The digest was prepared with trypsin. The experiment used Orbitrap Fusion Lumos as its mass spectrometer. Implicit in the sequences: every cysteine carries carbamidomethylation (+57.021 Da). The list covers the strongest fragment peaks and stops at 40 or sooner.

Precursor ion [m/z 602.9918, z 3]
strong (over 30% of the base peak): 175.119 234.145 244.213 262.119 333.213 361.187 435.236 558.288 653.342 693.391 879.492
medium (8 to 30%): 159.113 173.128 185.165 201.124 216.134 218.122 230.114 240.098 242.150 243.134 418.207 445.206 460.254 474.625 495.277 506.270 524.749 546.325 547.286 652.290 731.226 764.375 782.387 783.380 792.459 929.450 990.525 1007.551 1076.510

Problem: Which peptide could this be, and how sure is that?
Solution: LSTQQLEQSVFNVVSK
Confidence: 99%

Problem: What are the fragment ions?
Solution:
693.391 → y6
879.492 → y8
234.145 → y2
361.187 → VFN internal
333.213 → y3
558.288 → b5
262.119 → FN internal
495.277 → y9-18^2+
546.325 → y5
792.459 → y7
216.134 → y2-18
230.114 → TQ internal
445.206 → STQQ internal
201.124 → b2
242.150 → QL internal
460.254 → VFNV internal
173.128 → a2
1007.551 → y9
243.134 → LE internal
990.525 → y9-17

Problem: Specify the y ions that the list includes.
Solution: y2, y3, y5, y6, y7, y8 and y9.

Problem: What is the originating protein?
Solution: AP-3 complex subunit delta (EHI_164810, C4M1X4), residues 423 to 438.

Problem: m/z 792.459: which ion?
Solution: m/z 792.459, ion y7, the last 7 residues (VFNVVSK), charge 1+.